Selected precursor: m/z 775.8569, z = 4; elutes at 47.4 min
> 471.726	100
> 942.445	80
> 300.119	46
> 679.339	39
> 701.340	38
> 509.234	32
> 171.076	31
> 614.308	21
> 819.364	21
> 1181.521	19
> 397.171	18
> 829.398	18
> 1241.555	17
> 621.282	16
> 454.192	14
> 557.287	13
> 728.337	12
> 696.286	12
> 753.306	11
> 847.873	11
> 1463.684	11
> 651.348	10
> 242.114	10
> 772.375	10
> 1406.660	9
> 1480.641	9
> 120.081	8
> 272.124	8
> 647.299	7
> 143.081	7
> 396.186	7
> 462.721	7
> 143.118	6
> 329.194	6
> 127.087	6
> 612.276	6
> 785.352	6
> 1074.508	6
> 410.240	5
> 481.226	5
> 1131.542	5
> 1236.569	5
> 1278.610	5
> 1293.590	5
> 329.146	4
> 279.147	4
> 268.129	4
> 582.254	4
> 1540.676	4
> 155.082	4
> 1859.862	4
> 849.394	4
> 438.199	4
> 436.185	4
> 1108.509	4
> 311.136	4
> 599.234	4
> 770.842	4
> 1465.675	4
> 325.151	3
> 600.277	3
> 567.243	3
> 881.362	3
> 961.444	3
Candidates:
  GLP(ox)GPP(ox)GAP(ox)GPQGFQGPP(ox)GEP(ox)GEP(ox)GASGPMGPR, probability 65%
Measured neutral mass: 3099.398 Da
Identified fragments: immonium F at 120.081; int GP-CO at 127.087; int P(ox)G-CO at 143.081; a2 at 143.118; int GP at 155.082; int P(ox)G at 171.076; int P(ox)GA at 242.114; int P(ox)GP at 268.129; y5++ at 279.147; int P(ox)GE at 300.119; int GPP(ox)G at 325.151; int P(ox)GAS at 329.146; y3 at 329.194; int P(ox)GPQ at 396.186; int PP(ox)GE at 397.171; int P(ox)GPP(ox)G at 438.199; y10-H2O++ at 462.721; y10++ at 471.726; int P(ox)GPP(ox)GA at 509.234; y5 at 557.287; int PP(ox)GEP(ox)G at 567.243; int P(ox)GEP(ox)GE at 599.234; int P(ox)GPQGF at 600.277; y13-H2O++ at 612.276; y6 at 614.308; y13++ at 621.282; a8 at 651.348; b8 at 679.339; y7 at 701.340; y16++ at 770.842; y8 at 772.375; y17++ at 819.364; y9 at 829.398; y18++ at 847.873; y10 at 942.445; b13 at 1131.542; y13 at 1241.555; b14 at 1278.610; b15 at 1406.660; b16 at 1463.684; y16 at 1540.676; b20 at 1859.862

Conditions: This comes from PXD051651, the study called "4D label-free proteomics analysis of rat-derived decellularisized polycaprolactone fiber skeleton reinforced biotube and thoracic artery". The sample was sourced from Rattus norvegicus. The sample: material: decellularized polycaprolactone fiber reinforced biotube. The enzyme used for digestion was trypsin. Spectra from Orbitrap Fusion, fragmentation method HCD.